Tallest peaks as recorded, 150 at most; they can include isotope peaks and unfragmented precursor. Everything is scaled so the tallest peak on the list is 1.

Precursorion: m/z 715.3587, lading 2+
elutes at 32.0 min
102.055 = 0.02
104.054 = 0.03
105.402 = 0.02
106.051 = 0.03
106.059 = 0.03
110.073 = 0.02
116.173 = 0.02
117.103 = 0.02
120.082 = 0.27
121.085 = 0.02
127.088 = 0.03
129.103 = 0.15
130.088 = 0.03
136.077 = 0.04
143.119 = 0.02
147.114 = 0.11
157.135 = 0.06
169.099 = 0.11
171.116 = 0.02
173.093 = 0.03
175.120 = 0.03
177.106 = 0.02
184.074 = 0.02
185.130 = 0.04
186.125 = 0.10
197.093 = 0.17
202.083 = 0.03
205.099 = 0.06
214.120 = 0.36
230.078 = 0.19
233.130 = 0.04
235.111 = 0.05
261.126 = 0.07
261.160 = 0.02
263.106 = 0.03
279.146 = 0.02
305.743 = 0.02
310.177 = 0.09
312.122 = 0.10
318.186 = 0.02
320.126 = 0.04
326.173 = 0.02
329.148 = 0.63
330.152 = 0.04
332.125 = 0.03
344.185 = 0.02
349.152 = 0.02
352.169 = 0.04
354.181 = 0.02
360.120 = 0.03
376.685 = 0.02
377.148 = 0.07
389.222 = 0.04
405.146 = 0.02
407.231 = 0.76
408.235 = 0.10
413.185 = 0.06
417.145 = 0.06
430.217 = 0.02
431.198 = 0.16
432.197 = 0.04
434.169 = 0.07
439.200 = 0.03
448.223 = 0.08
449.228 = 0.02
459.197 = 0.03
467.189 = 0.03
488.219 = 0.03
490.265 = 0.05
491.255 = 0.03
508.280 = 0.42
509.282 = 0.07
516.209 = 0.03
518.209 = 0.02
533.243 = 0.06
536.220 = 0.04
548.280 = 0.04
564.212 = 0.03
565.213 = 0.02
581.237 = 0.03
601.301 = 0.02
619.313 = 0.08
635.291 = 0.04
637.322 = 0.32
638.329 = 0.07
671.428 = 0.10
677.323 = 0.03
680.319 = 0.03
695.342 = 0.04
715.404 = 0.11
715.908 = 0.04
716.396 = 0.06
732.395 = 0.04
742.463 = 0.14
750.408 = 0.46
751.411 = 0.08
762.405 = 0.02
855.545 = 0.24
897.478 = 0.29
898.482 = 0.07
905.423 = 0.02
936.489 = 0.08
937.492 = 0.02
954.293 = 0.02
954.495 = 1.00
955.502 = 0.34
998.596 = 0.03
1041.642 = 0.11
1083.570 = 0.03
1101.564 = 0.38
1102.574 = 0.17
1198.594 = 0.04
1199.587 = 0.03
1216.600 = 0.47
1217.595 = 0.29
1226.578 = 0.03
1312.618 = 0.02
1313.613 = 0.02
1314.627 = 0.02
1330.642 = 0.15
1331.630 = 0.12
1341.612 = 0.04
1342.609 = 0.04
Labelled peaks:
147.11: y1 +K
310.18: y2 +Y
407.23: y3 +P
508.28: y4 +T
637.32: y5 +E
750.41: y6 +I
897.48: y7 +F
954.50: y8 +G
1101.56: y9 +F
1216.60: y10 +D
1330.64: y11 +N
214.12: b2 +VN
329.15: b3 +D
533.24: b5 +FG
129.10: y1-18
130.09: y1-17
389.22: y3-18
490.27: y4-18
491.26: y4-17
619.31: y5-18
732.40: y6-18
936.49: y8-18
1198.59: y10-18
1312.62: y11-18
1313.61: y11-17
197.09: b2-17
312.12: b3-17
516.21: b5-17
186.13: a2
202.08: int. ND-28
230.08: int. ND
233.13: int. PY-28
235.11: int. DF-28
261.13: int. PY
261.16: int. FI
263.11: int. DF
318.19: int. GFI
320.13: int. DFG
326.17: int. IET-18
344.19: int. IET
352.17: int. FGF
377.15: int. NDF
434.17: int. NDFG
102.06: immonium E
120.08: immonium F
136.08: immonium Y
121.09: immonium F isotope
330.15: b3 isotope
408.24: y3 isotope
509.28: y4 isotope
638.33: y5 isotope
751.41: y6 isotope
898.48: y7 isotope
937.49: y8-18 isotope
955.50: y8 isotope
1102.57: y9 isotope
1217.60: y10 isotope
1314.63: y11-17 isotope
Likeliest peptide: VNDFGFIETPYK, confident, 99%
Theoretical neutral mass: 1428.6925 Da; Precursor mass error: +7.2 ppm; Explained intensity: 76%; Cleavages seen: 11 of 11; Protein match: DNA-directed RNA polymerase subunit beta (rpoB, A0A4P6HLU9); Position in protein: 581-592; Neutral mass: 1428.703 Da; Stretches of unproven order: none
Likely also present: FGGQSVLAGNILVR/2 at m/z 715.91, with y1 175.12, b2 205.10, y6 671.43, y7 742.46, y8 855.55, y10 1041.64

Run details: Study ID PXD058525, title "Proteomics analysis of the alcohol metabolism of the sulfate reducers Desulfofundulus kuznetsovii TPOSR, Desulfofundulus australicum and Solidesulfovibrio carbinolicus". The sample: material: cells; genotype: wild type; treatment: electron donor: ethanol; dose: 20 mM; medium: sulfate basal medium with cobalt and vitamin B12; time: mid-exponential phase. Cleavage enzyme: trypsin. Fragmentation by HCD; spectra measured on Orbitrap Exploris 480.